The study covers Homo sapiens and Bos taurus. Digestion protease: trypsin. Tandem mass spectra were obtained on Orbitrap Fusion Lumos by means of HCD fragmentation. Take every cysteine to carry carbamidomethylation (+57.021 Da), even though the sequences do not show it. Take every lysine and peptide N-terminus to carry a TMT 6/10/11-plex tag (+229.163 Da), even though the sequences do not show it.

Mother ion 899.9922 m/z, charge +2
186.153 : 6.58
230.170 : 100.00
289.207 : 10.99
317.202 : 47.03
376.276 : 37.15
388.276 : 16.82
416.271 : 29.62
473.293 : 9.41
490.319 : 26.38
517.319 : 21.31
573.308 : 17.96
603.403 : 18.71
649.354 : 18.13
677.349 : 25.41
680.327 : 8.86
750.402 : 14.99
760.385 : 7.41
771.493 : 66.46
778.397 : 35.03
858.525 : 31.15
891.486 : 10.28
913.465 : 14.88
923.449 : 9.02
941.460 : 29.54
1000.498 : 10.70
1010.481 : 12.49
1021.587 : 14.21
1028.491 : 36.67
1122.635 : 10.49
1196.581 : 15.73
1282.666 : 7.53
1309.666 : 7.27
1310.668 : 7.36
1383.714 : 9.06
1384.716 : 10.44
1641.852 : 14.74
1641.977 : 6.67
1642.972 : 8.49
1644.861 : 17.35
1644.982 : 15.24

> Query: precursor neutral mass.
That works out to 1797.970 Da: (m/z − 1.00728) × 2.

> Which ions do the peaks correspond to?
y1	376.276
y2	490.319
y3	603.403
y5	771.493
y6	858.525
y7	1021.587
y8	1122.635
y9	1282.666
y10	1383.714
b1	317.202
b2	416.271
b3	517.319
b4	677.349
b5	778.397
b6	941.460
b7	1028.491
b9	1196.581
b10	1309.666
y2-NH3	473.293
b5-H2O	760.385
b6-H2O	923.449
b7-H2O	1010.481
a1	289.207
a2	388.276
a4	649.354
a5	750.402
a6	913.465
a7	1000.498
p-NH3++	891.486
cleaved tag	230.170
b10 isotope	1310.668
y10 isotope	1384.716

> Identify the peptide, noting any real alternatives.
{"SVTCTYSPALNK": "high"}

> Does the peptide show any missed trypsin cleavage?
No.

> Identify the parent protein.
Cellular tumor antigen p53 (TP53, P04637, Homo sapiens), residues 121 to 132.

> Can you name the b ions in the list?
b1, b2, b3, b4, b5, b6, b7, b9 and b10.